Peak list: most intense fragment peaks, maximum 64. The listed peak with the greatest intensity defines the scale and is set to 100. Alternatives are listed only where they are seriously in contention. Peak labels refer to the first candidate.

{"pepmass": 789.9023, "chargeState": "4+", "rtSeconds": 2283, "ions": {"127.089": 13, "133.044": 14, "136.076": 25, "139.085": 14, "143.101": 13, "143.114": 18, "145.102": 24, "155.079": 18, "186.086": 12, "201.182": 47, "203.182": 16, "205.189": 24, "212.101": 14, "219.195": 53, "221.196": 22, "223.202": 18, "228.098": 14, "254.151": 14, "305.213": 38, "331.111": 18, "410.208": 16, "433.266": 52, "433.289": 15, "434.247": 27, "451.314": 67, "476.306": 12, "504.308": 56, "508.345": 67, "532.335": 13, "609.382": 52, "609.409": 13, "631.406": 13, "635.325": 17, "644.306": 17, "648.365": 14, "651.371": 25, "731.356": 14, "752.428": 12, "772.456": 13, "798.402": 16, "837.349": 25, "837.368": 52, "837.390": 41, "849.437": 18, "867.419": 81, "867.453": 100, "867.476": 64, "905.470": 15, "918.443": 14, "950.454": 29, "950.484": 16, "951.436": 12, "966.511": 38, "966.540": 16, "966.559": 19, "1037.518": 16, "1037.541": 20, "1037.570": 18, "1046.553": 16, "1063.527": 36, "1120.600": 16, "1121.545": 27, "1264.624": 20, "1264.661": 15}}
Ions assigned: 451.31 = y1 +K[iTRAQ8plex], 508.35 = y2 +G, 609.38 = y3 +T, 772.46 = y4 +Y, 433.27 = b1 +[iTRAQ8plex]-Q, 504.31 = b2 +A, 651.37 = b3 +F, 752.43 = b4 +T, 867.45 = b5 +D, 966.51 = b6 +V, 1037.57 = b7 +A, 849.44 = b5-H2O, 1120.60 = b8-H2O, 1264.66 = b10-H2O, 476.31 = a2, 133.04 = immonium C(cam), 136.08 = immonium Y, 305.21 = tag ion
ID: [iTRAQ8plex]-QAFTDVATGSLGQGLGAAC[Carbamidomethyl]GM[Oxidation]AYTGK[iTRAQ8plex] (0.90)
PTMs: an iTRAQ 8-plex tag on the N-terminus, carbamidomethylation on C19, oxidation on M21 and an iTRAQ 8-plex tag on K26
Elemental formula: C121[13C]14H218N36[15N]2O44S2
Share of listed intensity explained: 38%
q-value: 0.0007
Source protein: Transketolase (TKT, A0ABI7YVR3)
Taxon: Felis catus
Precursor neutral mass: 3155.580 Da

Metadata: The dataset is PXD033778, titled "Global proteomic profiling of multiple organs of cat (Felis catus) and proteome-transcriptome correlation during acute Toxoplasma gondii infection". Species sampled: Felis catus. Sample conditions: time: 7 days post-infection. Digestion was done with trypsin. Mass spectrometer: TripleTOF 5600.